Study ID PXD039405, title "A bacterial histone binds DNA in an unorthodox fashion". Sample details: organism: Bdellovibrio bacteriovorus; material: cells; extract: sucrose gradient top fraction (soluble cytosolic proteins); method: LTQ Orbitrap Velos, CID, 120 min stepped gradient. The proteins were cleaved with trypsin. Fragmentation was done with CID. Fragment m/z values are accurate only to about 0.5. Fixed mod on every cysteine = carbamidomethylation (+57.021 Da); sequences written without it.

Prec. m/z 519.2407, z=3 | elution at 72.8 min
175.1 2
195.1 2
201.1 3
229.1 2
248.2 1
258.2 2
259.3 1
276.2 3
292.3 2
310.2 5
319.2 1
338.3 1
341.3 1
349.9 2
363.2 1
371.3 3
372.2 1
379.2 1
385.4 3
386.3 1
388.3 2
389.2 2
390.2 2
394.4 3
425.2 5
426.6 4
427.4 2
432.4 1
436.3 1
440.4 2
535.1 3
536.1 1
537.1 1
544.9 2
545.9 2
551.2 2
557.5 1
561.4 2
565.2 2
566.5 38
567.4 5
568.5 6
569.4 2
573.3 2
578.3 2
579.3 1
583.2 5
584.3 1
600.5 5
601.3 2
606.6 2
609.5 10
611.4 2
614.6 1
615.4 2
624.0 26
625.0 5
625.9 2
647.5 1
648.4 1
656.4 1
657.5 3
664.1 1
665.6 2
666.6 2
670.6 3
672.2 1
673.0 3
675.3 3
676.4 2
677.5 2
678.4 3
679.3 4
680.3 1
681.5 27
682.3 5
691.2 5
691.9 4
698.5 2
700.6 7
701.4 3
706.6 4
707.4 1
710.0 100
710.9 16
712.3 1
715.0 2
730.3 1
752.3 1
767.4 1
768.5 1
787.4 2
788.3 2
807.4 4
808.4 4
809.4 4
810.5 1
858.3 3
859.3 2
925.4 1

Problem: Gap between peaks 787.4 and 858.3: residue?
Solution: A residue mass of 71.0, that of alanine (A), matches the observed gap of 70.9.

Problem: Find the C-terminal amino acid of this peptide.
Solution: Residue: arginine (R).

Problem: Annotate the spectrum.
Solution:
388.3  y3
566.5  y10^2+
624.0  y11^2+
710.0  y13^2+
195.1  b2
310.2  b3
425.2  b4
583.2  b6
787.4  b8
394.4  b8^2+
858.3  b9
565.2  b6-H2O
681.5  y12^2+ or y5-NH3
584.3  b6 isotope
859.3  b9 isotope

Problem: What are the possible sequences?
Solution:
1. HGDDSAFGAYFGRR (99%)

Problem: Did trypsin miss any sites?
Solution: Total missed: 1 (after R13).